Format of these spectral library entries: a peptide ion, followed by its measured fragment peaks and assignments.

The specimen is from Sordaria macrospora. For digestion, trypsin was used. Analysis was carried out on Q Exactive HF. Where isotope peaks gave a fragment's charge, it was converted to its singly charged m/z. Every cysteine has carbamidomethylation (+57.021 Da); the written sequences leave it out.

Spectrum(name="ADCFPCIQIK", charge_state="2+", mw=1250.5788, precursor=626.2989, mzs=[101.072, 110.072, 114.092, 120.081, 129.103, 130.087, 133.043, 133.061, 136.076, 141.066, 141.102, 142.086, 147.113, 158.092, 159.077, 159.091, 169.061, 169.097, 175.120, 181.098, 185.166, 186.088, 187.072, 189.102, 198.124, 199.108, 201.125, 204.098, 216.135, 217.135, 244.165, 256.094, 258.092, 260.198, 276.066, 280.112, 280.166, 288.133, 309.157, 316.167, 319.108, 327.167, 347.103, 357.155, 360.119, 370.245, 371.176, 371.230, 375.165, 388.256, 403.162, 404.226, 474.241, 499.234, 501.341, 533.269, 604.301, 612.318, 661.370, 691.339, 758.426, 778.370, 905.489, 925.435], intensities=[137, 48, 47, 968, 248, 223, 962, 48, 160, 262, 61, 139, 301, 45, 178, 69, 105, 49, 267, 101, 97, 532, 237, 47, 212, 419, 44, 162, 295, 58, 45, 426, 234, 98, 198, 466, 42, 95, 448, 44, 47, 370, 603, 88, 59, 44, 168, 131, 123, 94, 70, 163, 42, 226, 104, 58, 46, 135, 53, 308, 1000, 517, 117, 362], annotation=["imm. Q", "", "", "imm. F", "y1-H2O", "y1-NH3", "imm. C(cam)", "", "", "", "", "", "y1", "", "a2", "", "b2-H2O", "", "", "", "", "", "b2", "", "", "", "", "", "", "", "", "", "", "y2", "", "", "", "", "", "", "a3", "", "b3", "", "", "y3-H2O", "int. PCI", "y3-NH3", "", "y3", "", "", "", "int. PCIQ", "y4", "y8^2+", "", "int. PCIQI", "y5", "", "y6", "", "y7", ""])
Confidence in the match: 99%

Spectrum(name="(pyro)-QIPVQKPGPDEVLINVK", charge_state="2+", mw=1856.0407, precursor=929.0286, mzs=[129.103, 130.086, 130.148, 140.754, 147.113, 169.119, 169.134, 175.120, 186.124, 197.129, 200.140, 214.118, 214.155, 222.124, 228.134, 239.151, 240.134, 240.160, 246.181, 257.161, 274.188, 297.192, 322.177, 325.188, 341.219, 343.200, 360.225, 367.162, 371.842, 393.250, 421.246, 434.757, 436.257, 438.271, 453.284, 473.308, 478.191, 496.206, 586.390, 595.273, 680.356, 685.465, 708.356, 774.452, 814.498, 821.442, 935.479, 949.534, 1006.544, 1026.588, 1034.540, 1083.598, 1084.618, 1162.630, 1180.661, 1271.687, 1282.707, 1308.754, 1331.668, 1559.809], intensities=[263, 89, 12, 11, 178, 23, 458, 13, 46, 298, 60, 24, 217, 17, 121, 326, 372, 16, 122, 202, 19, 27, 204, 1000, 19, 85, 254, 49, 14, 114, 120, 16, 86, 59, 361, 83, 13, 29, 65, 23, 14, 24, 107, 16, 22, 77, 54, 17, 14, 14, 71, 60, 15, 33, 895, 17, 28, 69, 15, 21], annotation=["y1-H2O", "y1-NH3", "", "", "y1", "", "", "", "", "a2", "", "", "", "", "", "", "", "", "y2", "", "", "", "b3", "int. PVQ", "int. LIN", "y3-NH3", "y3", "int. PGPD", "", "a4", "b4", "", "", "int. IPVQ", "int. PVQK", "y4", "", "int. PGPDE", "y5", "int. PGPDEV", "", "y6", "", "b7", "y7", "", "", "", "", "y9", "", "y10", "", "", "y11", "", "", "y12", "", ""])
Confidence in the match: 99%